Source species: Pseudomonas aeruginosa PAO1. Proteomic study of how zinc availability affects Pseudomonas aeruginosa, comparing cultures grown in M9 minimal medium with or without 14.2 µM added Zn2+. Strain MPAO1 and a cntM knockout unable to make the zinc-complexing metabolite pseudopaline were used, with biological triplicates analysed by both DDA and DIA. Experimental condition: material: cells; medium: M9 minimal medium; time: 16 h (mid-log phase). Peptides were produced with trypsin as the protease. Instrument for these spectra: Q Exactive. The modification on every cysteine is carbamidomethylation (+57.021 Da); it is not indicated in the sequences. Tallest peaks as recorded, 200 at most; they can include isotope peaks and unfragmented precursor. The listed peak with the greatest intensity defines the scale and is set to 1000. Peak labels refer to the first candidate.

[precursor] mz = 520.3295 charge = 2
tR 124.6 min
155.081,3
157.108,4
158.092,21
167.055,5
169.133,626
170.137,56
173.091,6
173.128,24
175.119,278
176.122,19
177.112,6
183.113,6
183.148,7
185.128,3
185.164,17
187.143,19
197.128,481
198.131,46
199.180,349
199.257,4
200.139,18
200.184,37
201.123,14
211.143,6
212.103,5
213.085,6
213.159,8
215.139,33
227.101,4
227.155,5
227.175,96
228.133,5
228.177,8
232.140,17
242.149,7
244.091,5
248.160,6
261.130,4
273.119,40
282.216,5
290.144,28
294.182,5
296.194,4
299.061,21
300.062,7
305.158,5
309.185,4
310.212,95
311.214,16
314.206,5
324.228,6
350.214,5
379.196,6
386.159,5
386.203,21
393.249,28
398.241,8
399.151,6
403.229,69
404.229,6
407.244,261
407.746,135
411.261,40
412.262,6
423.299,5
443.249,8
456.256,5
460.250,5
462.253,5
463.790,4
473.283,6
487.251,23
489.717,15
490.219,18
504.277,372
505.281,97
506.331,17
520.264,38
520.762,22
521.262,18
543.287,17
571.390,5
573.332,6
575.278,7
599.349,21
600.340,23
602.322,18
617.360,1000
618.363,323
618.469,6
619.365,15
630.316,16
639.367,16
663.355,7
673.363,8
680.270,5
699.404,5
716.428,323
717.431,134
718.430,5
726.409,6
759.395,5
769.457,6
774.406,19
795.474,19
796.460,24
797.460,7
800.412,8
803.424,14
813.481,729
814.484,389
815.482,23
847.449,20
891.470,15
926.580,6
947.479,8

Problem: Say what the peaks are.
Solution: 175.119 y1, 290.144 y2, 403.229 y3, 504.277 y4, 617.360 y5, 309.185 y5++, 716.428 y6, 813.481 y7, 407.244 y7++, 463.790 y8++, 227.175 b2, 324.228 b3, 423.299 b4, 157.108 y1-H2O, 158.092 y1-NH3, 273.119 y2-NH3, 386.203 y3-NH3, 487.251 y4-NH3, 599.349 y5-H2O, 600.340 y5-NH3, 699.404 y6-NH3, 795.474 y7-H2O, 796.460 y7-NH3, 398.241 y7-H2O++, 199.180 a2, 169.133 int(PV-CO), 183.148 int(LP-CO), 185.164 int(VI-CO), 187.143 int(IT-CO), 197.128 int(PV), 211.143 int(LP), 213.159 int(VI), 215.139 int(IT), 296.194 int(VIT-H2O), 310.212 int(LPV), 314.206 int(VIT), 411.261 int(PVIT), 443.249 int(ITID), 639.367 int(PVITID), 170.137 int(PV-CO) 13C, 176.122 y1 13C, 198.131 int(PV) 13C, 200.184 a2 13C, 228.177 b2 13C, 311.214 int(LPV) 13C, 404.229 y3 13C, 407.746 y7++ 13C, 412.262 int(PVIT) 13C, 505.281 y4 13C, 618.363 y5 13C, 619.365 y5 13C2, 717.431 y6 13C, 718.430 y6 13C2, 797.460 y7-NH3 13C, 814.484 y7 13C, 815.482 y7 13C2

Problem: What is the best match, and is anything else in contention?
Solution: ILPVITIDR
Confidence in the match: confident, 99%

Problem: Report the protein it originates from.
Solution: 2-dehydro-3-deoxy-phosphogluconate aldolase (eda, O68283), residues 20 to 28.

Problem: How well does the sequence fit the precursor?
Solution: The mass error is +0.7 ppm, as the calculated m/z is 520.3291.

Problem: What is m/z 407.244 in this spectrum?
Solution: The peak at m/z 407.244 is the ion y7++, which here means the last 7 residues (PVITIDR), charge 2+.

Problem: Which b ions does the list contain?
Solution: b2, b3 and b4.